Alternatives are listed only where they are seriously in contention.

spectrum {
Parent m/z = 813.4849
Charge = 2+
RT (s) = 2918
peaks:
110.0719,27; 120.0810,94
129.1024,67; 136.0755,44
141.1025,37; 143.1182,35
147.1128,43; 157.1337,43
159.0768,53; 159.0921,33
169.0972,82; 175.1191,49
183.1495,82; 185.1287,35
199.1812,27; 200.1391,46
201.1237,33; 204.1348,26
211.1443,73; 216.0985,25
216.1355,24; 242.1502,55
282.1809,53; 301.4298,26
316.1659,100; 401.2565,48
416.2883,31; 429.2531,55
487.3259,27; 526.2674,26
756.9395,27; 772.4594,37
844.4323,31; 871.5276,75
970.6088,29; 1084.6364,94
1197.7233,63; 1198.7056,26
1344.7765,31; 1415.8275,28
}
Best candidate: IPAFLNVVD(+57.02)IAGLVK - 0.75
Observed mass: 1624.955 Da
Marked peaks: internal-PAF at 316.1659; y(10)+ at 1084.6364; immonium F at 120.0810; internal-PA at 169.0972; a(2)+ at 183.1495; y(8)+ at 871.5276; b(2)+ at 211.1443; y(1)-H2O+ at 129.1024; y(11)+ at 1197.7233; b(4)+ at 429.2531; internal-IAG at 242.1502; b(3)+ at 282.1809; a(4)+ at 401.2565; y(1)+ at 147.1128; internal-IA-CO at 157.1337; y(7)+ at 772.4594; internal-PA-CO at 141.1025; internal-IA at 185.1287; y(4)+ at 416.2883; y(12)+ at 1344.7765; y(13)+ at 1415.8275; y(5)+ at 487.3259; y(14)++ at 756.9395

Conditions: In terms of species, the sample is from Equus caballus. The peptides come from proteins digested with trypsin. MS2 spectra: HCD, acquired on Q Exactive HF.